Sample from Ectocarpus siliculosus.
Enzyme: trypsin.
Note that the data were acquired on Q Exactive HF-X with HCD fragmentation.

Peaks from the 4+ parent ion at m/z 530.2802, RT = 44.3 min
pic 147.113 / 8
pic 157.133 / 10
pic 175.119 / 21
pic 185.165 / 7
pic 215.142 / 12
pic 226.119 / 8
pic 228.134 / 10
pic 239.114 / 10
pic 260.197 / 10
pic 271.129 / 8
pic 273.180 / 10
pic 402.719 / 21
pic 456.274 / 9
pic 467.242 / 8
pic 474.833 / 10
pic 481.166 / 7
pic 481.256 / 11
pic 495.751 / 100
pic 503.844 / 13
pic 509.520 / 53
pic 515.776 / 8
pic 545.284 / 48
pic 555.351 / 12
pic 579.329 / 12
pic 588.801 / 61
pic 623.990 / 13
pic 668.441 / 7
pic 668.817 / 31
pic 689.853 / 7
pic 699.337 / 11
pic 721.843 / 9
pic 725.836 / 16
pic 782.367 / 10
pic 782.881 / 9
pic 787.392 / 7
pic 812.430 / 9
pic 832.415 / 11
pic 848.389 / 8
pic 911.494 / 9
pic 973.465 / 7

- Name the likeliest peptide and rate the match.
  * VDKLVLNC[Carbamidomethyl]SVGESGDRLTR: confident, 99%

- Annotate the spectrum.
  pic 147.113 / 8 ?
pic 157.133 / 10 ?
pic 175.119 / 21 y1
pic 185.165 / 7 ?
pic 215.142 / 12 ?
pic 226.119 / 8 ?
pic 228.134 / 10 internal LN
pic 239.114 / 10 ?
pic 260.197 / 10 ?
pic 271.129 / 8 ?
pic 273.180 / 10 y4++
pic 402.719 / 21 y7++
pic 456.274 / 9 b4
pic 467.242 / 8 y8++
pic 474.833 / 10 ?
pic 481.166 / 7 ?
pic 481.256 / 11 ?
pic 495.751 / 100 y9++
pic 503.844 / 13 ?
pic 509.520 / 53 ?
pic 515.776 / 8 ?
pic 545.284 / 48 y10++
pic 555.351 / 12 b5
pic 579.329 / 12 ?
pic 588.801 / 61 y11++
pic 623.990 / 13 ?
pic 668.441 / 7 b6
pic 668.817 / 31 y12++
pic 689.853 / 7 ?
pic 699.337 / 11 ?
pic 721.843 / 9 ?
pic 725.836 / 16 y13++
pic 782.367 / 10 y14++
pic 782.881 / 9 ?
pic 787.392 / 7 b15++
pic 812.430 / 9 ?
pic 832.415 / 11 ?
pic 848.389 / 8 ?
pic 911.494 / 9 ?
pic 973.465 / 7 y9-NH3

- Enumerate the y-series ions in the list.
  y1, y4, y7, y8, y9, y10, y11, y12, y13 and y14.

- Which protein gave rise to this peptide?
  50S ribosomal protein L5, chloroplastic (Esi_0175_0012, D7FN46), residues 14 to 32.